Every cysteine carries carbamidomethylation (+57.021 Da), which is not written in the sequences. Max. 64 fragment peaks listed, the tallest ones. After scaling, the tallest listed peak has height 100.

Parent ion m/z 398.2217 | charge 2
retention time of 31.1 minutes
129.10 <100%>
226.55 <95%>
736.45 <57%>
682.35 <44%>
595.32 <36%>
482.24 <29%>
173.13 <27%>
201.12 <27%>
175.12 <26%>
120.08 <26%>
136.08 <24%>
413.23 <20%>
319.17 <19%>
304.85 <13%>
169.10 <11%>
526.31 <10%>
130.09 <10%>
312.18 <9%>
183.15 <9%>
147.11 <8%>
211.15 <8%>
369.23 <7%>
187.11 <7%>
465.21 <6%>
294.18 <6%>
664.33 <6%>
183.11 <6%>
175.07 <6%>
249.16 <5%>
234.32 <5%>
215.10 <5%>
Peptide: LSLYSGR
Assignment confidence: confident
Could also be: none close
Modifications: none; Molecular formula: C35H58N10O11; Calculated mass: 794.4287 Da; Explained intensity: 37%; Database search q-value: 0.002; Observed mass: 794.429 Da
Annotation:
| m/z | ion |
|---|---|
| 136.08 | imm. Y |
| 173.13 | a2 |
| 175.12 | y1 |
| 183.11 | b2-H2O |
| 201.12 | b2 |
| 319.17 | y3 |
| 465.21 | y4-NH3 |
| 482.24 | y4 |
| 595.32 | y5 |
| 664.33 | y6-H2O |
| 682.35 | y6 |

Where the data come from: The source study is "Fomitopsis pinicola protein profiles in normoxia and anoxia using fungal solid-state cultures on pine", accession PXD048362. The sample analysed here came from Fomitopsis pinicola. Cleavage enzyme: trypsin. Acquisition was done on Orbitrap Exploris 480.